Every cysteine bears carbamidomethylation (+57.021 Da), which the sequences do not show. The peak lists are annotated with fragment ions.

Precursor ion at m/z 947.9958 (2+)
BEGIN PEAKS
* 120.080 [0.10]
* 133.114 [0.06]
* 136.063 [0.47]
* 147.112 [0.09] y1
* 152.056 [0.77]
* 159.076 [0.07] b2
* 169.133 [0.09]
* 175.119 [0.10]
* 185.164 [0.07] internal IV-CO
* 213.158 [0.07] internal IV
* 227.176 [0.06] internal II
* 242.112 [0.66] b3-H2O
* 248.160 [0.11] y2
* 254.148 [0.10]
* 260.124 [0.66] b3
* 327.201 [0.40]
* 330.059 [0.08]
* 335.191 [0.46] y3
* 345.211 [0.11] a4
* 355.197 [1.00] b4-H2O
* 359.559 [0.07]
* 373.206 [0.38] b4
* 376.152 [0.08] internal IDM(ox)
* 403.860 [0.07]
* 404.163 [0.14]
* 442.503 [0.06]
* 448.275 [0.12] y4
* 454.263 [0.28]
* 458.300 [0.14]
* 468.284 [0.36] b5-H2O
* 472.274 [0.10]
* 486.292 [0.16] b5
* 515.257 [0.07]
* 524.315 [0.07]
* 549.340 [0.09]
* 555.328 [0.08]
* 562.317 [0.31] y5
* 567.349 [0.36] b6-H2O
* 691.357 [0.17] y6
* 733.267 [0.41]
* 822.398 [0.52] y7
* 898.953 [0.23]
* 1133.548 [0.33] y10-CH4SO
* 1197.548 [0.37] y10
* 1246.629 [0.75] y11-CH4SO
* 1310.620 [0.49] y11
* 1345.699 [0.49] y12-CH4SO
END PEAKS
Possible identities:
#1 TGTIIVIDM(ox)LMENISTK, 0.98
PTMs: oxidation on M9
Chemical formula: C81H143N19O28S2
Precursor mass error: -1.1 ppm
Cleavages seen: 13 of 16
From protein: Tyrosine-protein phosphatase non-receptor type 6 (PTPN6, P29350)
Protein's organism: Homo sapiens
Measured neutral mass: 1893.977 Da

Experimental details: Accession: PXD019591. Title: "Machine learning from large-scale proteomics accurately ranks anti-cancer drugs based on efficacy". The biological material was derived from Homo sapiens. Experimental condition: material: cancer cell line. Digestion enzyme: trypsin. Data acquired on Q Exactive Plus.